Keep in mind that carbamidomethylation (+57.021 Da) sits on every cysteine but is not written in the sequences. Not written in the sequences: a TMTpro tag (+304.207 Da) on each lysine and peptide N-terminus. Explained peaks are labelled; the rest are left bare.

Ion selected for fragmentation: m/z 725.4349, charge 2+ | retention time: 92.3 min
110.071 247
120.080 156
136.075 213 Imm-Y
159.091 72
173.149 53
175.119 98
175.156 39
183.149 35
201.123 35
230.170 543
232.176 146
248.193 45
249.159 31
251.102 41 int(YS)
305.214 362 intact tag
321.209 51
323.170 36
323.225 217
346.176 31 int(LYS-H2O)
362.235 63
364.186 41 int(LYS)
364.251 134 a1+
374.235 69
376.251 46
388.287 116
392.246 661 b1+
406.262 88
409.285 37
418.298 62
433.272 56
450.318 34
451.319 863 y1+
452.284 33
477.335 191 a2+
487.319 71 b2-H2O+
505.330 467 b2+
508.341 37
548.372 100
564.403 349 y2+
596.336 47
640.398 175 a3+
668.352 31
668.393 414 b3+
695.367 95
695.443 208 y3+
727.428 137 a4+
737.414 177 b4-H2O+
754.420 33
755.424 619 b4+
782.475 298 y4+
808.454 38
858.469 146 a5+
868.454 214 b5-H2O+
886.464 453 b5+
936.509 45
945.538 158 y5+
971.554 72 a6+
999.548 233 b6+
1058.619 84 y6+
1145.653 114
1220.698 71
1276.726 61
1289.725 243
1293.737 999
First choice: SLYSMIK (confidence 99%)
Mods: only the fixed ones
Elemental formula: C54[13C]14H114N10[15N]4O17S
Theoretical neutral mass: 1448.8558 Da
Precursor mass error: -0.4 ppm
Intensity explained: 61%
Bonds covered: 6 of 6
Precursor neutral mass: 1448.855 Da

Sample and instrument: Origin (species): Mus musculus. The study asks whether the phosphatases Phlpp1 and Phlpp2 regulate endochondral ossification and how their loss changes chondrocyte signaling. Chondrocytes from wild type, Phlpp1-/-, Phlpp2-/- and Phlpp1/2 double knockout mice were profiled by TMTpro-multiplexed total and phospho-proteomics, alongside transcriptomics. Sample conditions: material: chondrocytes; extract: total protein (unenriched); fraction: 09. The protease used was trypsin. Acquisition was done on Orbitrap Fusion Lumos.